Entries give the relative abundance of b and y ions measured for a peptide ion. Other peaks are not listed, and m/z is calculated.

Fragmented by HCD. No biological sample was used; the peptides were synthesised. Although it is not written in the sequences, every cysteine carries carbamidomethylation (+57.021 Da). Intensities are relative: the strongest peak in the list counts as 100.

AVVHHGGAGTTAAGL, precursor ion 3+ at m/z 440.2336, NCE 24
<peaks>
132.102 : 71.9% = y1
171.113 : 12.5% = b2
189.123 : 100.0% = y2
260.160 : 13.5% = y3
393.704 : 4.2% = b9++
407.240 : 2.1% = b4
432.245 : 2.1% = y5
444.228 : 12.5% = b10++
494.752 : 51.0% = b11++
530.270 : 75.0% = b12++
533.293 : 3.1% = y6
544.299 : 7.3% = b5
565.789 : 41.7% = b13++
594.299 : 35.4% = b14++
658.342 : 1.0% = b7
729.379 : 2.1% = b8
786.401 : 2.1% = b9
887.448 : 3.1% = b10
988.496 : 2.1% = b11
1059.533 : 2.1% = b12
</peaks>

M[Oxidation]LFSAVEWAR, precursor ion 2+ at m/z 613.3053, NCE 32
<peaks>
175.119 : 10.0% = y1
246.156 : 5.0% = y2
261.127 : 37.0% = b2
408.195 : 34.0% = b3
432.235 : 17.0% = y3
495.227 : 2.0% = b4
561.278 : 19.0% = y4
660.346 : 24.0% = y5
731.383 : 30.0% = y6
818.416 : 91.0% = y7
965.484 : 100.0% = y8
1078.568 : 10.0% = y9
</peaks>

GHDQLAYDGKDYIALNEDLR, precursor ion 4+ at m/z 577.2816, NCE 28
<peaks>
175.119 : 9.0% = y1
195.088 : 9.0% = b2
276.132 : 4.0% = b5++
288.203 : 43.0% = y2
310.115 : 6.0% = b3
311.651 : 3.0% = b6++
323.661 : 8.0% = y5++
380.203 : 8.0% = y6++
393.182 : 2.0% = b7++
403.230 : 19.0% = y3
438.173 : 14.0% = b4
472.264 : 3.0% = y8++
532.273 : 29.0% = y4
551.257 : 27.0% = b5
600.768 : 14.0% = b11++
622.294 : 39.0% = b6
646.315 : 100.0% = y5
682.299 : 44.0% = b12++
738.841 : 24.0% = b13++
759.400 : 31.0% = y6
761.381 : 17.0% = y13++
774.360 : 37.0% = b14++
785.358 : 20.0% = b7
830.437 : 22.0% = y7
830.902 : 4.0% = b15++
842.912 : 10.0% = y14++
900.385 : 8.0% = b8
943.521 : 6.0% = y8
957.406 : 3.0% = b9
1085.501 : 1.0% = b10
1200.528 : 2.0% = b11
1221.611 : 1.0% = y10
</peaks>

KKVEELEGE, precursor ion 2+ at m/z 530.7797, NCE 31
<peaks>
148.060 : 47.0% = y1
205.082 : 100.0% = y2
257.197 : 10.0% = b2
334.124 : 12.0% = y3
356.266 : 12.0% = b3
364.221 : 4.0% = b6++
428.742 : 14.0% = b7++
447.209 : 7.0% = y4
457.253 : 13.0% = b8++
485.308 : 9.0% = b4
576.251 : 3.0% = y5
614.351 : 18.0% = b5
705.294 : 2.0% = y6
727.435 : 37.0% = b6
856.477 : 61.0% = b7
913.499 : 21.0% = b8
932.457 : 6.0% = y8
</peaks>

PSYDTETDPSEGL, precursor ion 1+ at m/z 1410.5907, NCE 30
<peaks>
185.092 : 11.0% = b2
348.155 : 6.0% = b3
463.182 : 41.0% = b4
502.251 : 46.0% = y5
564.230 : 12.0% = b5
617.278 : 8.0% = y6
693.273 : 17.0% = b6
794.320 : 14.0% = b7
909.347 : 100.0% = b8
</peaks>

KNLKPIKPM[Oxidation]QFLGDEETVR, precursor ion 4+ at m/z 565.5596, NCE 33
<peaks>
175.119 : 80.2% = y1
188.121 : 6.2% = y3++
243.145 : 8.6% = b2
274.187 : 27.2% = y2
317.164 : 2.5% = y5++
347.734 : 2.5% = b6++
356.229 : 25.9% = b3
374.677 : 2.5% = y6++
375.235 : 100.0% = y3
398.906 : 6.2% = b10+++
411.782 : 2.5% = b7++
447.929 : 9.9% = b11+++
484.324 : 37.0% = b4
504.278 : 87.6% = y4
533.826 : 6.2% = b9++
542.973 : 3.7% = b14+++
560.287 : 8.6% = y14+++
597.293 : 6.2% = y10++
597.855 : 17.3% = b10++
633.320 : 50.6% = y5
635.336 : 3.7% = y16+++
671.389 : 33.3% = b11++
694.461 : 7.4% = b6
727.931 : 7.4% = b12++
748.347 : 19.8% = y6
756.442 : 7.4% = b13++
805.369 : 81.5% = y7
813.955 : 14.8% = b14++
822.556 : 3.7% = b7
878.477 : 2.5% = b15++
918.453 : 11.1% = y8
</peaks>

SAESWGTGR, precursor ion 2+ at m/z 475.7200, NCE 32
<peaks>
159.076 : 61.0% = b2
175.119 : 13.0% = y1
232.140 : 8.0% = y2
288.119 : 15.0% = b3
288.648 : 2.0% = y5++
333.188 : 11.0% = y3
375.151 : 4.0% = b4
390.210 : 86.0% = y4
576.289 : 56.0% = y5
663.321 : 100.0% = y6
792.363 : 63.0% = y7
863.401 : 4.0% = y8
</peaks>

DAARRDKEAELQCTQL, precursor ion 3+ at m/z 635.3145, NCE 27
<peaks>
132.102 : 11.0% = y1
260.160 : 16.0% = y2
343.172 : 4.0% = b6++
361.208 : 6.0% = y3
471.741 : 1.0% = b8++
507.260 : 6.0% = b9++
521.239 : 3.0% = y4
571.781 : 12.0% = b10++
628.323 : 22.0% = b11++
649.297 : 1.0% = y5
685.338 : 3.0% = b6
692.352 : 100.0% = b12++
772.368 : 32.0% = b13++
822.892 : 49.0% = b14++
886.921 : 39.0% = b15++
</peaks>

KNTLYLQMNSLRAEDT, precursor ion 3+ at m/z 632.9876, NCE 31
<peaks>
120.066 : 42.0% = y1
235.092 : 28.0% = y2
243.145 : 11.0% = b2
310.674 : 4.0% = b5++
344.193 : 7.0% = b3
367.216 : 12.0% = b6++
431.245 : 7.0% = b7++
457.277 : 26.0% = b4
496.765 : 3.0% = b8++
518.740 : 2.0% = y9++
582.769 : 1.0% = y10++
591.273 : 22.0% = y5
597.303 : 3.0% = b10++
620.340 : 100.0% = b5
639.311 : 1.0% = y11++
704.357 : 26.0% = y6
731.895 : 10.0% = b12++
733.424 : 53.0% = b6
767.414 : 4.0% = b13++
791.389 : 47.0% = y7
831.935 : 14.0% = b14++
861.483 : 41.0% = b7
889.449 : 21.0% = b15++
905.432 : 68.0% = y8
992.523 : 6.0% = b8
1036.473 : 42.0% = y9
1164.531 : 5.0% = y10
</peaks>